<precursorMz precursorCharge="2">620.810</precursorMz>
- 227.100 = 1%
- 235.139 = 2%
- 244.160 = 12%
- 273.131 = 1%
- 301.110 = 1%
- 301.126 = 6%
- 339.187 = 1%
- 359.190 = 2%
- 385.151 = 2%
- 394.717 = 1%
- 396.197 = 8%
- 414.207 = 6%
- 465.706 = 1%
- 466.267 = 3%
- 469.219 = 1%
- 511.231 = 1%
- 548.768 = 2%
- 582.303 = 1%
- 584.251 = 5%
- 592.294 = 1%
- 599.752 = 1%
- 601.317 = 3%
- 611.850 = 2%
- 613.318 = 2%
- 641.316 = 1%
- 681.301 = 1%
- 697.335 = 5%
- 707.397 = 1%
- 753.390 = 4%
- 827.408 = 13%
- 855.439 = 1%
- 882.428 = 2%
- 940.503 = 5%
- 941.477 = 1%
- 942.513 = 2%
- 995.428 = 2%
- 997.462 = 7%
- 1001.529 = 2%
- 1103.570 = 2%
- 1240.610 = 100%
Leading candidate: HYLPEIEDPK (prob. 0.50); or HYLPELEDPK (prob. 0.50)
The I/L forms fit the peaks equally well.
Ion assignments for the first candidate: 1240.610 (precursor) | 827.408 (y7) | 244.160 (y2) | 396.197 (b3-H2O) | 997.462 (b8) | 301.126 (b2) | 414.207 (b3) | 584.251 (int PEIED) | 940.503 (y8) | 753.390 (b6) | 601.317 (y5) | 882.428 (b7) | 1103.570 (y9) | 359.190 (y3) | 273.131 (a2) | 681.301 (int PEIEDP)

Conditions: The proteins underwent trypsin digestion.